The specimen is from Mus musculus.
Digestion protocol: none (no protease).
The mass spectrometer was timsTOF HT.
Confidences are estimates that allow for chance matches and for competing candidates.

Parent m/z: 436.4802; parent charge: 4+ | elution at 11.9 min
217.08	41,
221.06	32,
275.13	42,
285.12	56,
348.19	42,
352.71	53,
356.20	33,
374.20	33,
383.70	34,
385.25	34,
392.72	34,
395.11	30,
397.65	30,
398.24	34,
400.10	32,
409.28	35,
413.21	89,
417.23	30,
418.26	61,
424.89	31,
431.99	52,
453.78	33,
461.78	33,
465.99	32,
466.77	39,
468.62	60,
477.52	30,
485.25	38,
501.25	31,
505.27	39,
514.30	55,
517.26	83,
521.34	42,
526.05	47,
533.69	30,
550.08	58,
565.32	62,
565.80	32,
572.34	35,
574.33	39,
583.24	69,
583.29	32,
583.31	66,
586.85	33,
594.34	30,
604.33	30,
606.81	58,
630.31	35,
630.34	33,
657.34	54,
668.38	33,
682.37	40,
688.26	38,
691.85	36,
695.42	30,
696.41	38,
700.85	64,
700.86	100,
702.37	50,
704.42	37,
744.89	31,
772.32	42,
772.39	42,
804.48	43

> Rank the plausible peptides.
AGTLSTDKGESLGIKHE (99%)

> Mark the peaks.
y2	285.12
y3	413.21
y9²⁺	485.25
y14³⁺	505.27
y5	583.31
y11²⁺	606.81
y12²⁺	657.34
y13-H2O²⁺	691.85
y6	696.41
y13²⁺	700.85

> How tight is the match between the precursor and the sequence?
The theoretical value, m/z 436.4784, yields a relative error of +4.0 ppm.

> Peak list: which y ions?
y2, y3, y5, y6, y9, y11, y12, y13 and y14.